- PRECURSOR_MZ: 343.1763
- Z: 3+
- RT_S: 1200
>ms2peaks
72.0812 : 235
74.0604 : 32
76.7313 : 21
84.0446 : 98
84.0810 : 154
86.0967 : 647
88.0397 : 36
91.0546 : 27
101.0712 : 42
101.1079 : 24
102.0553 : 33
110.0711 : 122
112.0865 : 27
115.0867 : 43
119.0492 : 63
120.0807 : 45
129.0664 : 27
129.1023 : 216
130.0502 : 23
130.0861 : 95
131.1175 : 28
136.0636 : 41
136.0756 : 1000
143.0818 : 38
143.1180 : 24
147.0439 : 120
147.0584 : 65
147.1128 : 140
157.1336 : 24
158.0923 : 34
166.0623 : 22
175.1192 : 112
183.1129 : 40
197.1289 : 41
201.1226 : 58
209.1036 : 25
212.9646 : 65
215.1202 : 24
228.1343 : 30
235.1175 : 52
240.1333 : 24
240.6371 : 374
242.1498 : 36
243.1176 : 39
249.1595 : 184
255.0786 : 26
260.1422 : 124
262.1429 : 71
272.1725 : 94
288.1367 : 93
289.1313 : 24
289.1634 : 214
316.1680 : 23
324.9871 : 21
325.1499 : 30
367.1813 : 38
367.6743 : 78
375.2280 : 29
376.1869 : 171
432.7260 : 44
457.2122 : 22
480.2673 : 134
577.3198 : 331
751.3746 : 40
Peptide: YIC[Propionamide]PHAPR [99%]
Mods: propionamide on C3
Formula: C46H70N14O11S
Precursor error: +0.1 ppm
Matched intensity: 62%
Cleavages seen: 6 of 7
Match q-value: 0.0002
Neutral mass: 1026.507 Da
Order not shown by the fragments: H5-A6
Identified fragments: 136.0756 is imm(Y) | 86.0967 is imm(L/I) | 240.6371 is y4++ | 577.3198 is y5+ | 289.1634 is y5++ | 249.1595 is a2+ | 376.1869 is y6++ | 480.2673 is y4+ | 260.1422 is int(IC[Propionamide]-CO) | 110.0711 is imm(H) | 175.1192 is y1+ | 272.1725 is y2+ | 288.1367 is int(IC[Propionamide]) | 367.6743 is y6-NH3++ | 235.1175 is int(PH) | 432.7260 is y7++ | 158.0923 is y1-NH3+ | 112.0865 is imm(R-NH3) | 209.1036 is int(HA)

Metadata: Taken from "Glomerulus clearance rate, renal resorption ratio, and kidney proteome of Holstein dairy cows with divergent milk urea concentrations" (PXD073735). Sampled organism(s): Bos taurus. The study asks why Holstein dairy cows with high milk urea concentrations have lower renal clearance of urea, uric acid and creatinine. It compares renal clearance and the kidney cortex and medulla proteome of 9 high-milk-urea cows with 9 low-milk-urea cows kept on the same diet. Sample conditions: strain: German Holstein; material: kidney cortex and medulla; medium: total mixed ration, 15% crude protein. Proteins were proteolysed with trypsin. MS/MS acquired on Q Exactive HF.